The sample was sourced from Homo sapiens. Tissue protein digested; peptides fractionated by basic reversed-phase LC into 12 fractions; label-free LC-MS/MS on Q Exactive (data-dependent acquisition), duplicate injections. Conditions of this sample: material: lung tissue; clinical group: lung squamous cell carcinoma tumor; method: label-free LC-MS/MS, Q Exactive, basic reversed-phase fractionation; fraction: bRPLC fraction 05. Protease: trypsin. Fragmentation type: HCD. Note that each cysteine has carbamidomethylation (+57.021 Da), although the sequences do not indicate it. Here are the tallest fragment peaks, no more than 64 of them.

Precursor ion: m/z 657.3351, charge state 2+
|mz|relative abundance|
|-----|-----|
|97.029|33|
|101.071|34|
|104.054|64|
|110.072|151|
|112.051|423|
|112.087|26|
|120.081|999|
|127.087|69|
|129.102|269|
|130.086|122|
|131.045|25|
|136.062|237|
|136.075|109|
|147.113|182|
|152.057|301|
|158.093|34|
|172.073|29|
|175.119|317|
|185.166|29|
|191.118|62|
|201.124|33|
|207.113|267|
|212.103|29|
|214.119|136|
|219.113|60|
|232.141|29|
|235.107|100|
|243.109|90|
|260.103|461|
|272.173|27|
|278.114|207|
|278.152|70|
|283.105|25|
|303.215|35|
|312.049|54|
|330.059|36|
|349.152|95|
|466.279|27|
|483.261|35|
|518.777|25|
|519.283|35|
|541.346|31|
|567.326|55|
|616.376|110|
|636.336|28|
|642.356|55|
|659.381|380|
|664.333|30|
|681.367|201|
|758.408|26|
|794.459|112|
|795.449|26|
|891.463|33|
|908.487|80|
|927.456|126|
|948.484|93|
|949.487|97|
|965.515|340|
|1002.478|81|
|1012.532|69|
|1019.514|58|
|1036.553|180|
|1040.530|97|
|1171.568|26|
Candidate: (+43.01)-SFAGNLNTYKR
Confidence in the match: 99%
Other possibilities: none found
Modifications: carbamylation on the N-terminus | Elemental formula: C57H88N18O18 | Error: +2.5 ppm | Intensity explained: 50% | Bonds covered: 10 of 10 | Protein match: ATP-dependent 6-phosphofructokinase, platelet type (PFKP, Q01813) | Position in protein: 386-396 | Organism: Homo sapiens | Order not shown by the fragments: none
Fragment matches: {"175.119": "y1", "303.215": "y2", "466.279": "y3", "567.326": "y4", "681.367": "y5", "794.459": "y6", "908.487": "y7", "965.515": "y8", "483.261": "y8²⁺", "1036.553": "y9", "518.777": "y9²⁺", "131.045": "b1", "278.114": "b2", "349.152": "b3", "158.093": "y1-NH3", "664.333": "y5-NH3", "891.463": "y7-NH3", "948.484": "y8-NH3", "260.103": "b2-H2O", "172.073": "int. GN", "191.118": "int. FA-CO", "219.113": "int. FA", "243.109": "int. AGN", "112.087": "imm. R-NH3", "120.081": "imm. F", "136.075": "imm. Y", "949.487": "y8-NH3 13C"}